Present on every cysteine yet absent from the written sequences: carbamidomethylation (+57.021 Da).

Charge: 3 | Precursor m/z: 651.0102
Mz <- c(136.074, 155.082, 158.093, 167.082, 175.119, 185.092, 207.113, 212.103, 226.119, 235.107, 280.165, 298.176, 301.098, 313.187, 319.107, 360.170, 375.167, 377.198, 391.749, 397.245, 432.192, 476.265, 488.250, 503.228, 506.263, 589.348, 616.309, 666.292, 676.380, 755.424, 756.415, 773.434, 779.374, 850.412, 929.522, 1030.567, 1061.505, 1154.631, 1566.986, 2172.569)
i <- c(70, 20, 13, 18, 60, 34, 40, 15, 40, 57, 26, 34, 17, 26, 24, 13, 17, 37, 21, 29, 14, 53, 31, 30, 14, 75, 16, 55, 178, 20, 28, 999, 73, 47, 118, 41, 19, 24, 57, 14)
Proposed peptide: YAICSAIAATGVPSLVMAR - 0.99
PTMs: only the fixed ones
Chemical formula: C85H143N23O25S2
Bonds covered: 12 of 18
Residues the ladder does not order: Y1-A2, I3-A6, G11-V12, M17-A18
Interpreted peaks:
- imm. Y, 136.074
- y1-NH3, 158.093
- internal PS-H2O, 167.082
- y1, 175.119
- internal PS, 185.092
- a2, 207.113
- b2, 235.107
- internal PSL-H2O, 280.165
- internal PSL, 298.176
- internal CSA-H2O, 301.098
- internal CSA, 319.107
- y3-NH3, 360.170
- y3, 377.198
- internal VPSL, 397.245
- internal AICS, 432.192
- y4, 476.265
- y5, 589.348
- b6, 666.292
- y6, 676.380
- y7-H2O, 755.424
- y7, 773.434
- b7, 779.374
- b8, 850.412
- y9, 929.522
- y10, 1030.567
- b11-H2O, 1061.505
- y12-H2O, 1154.631

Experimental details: Organism of origin: Schistosoma mansoni. Recorded for this sample: material: esophageal fragment; time: adult, 45 days after mouse infection. Proteolysis was carried out with trypsin.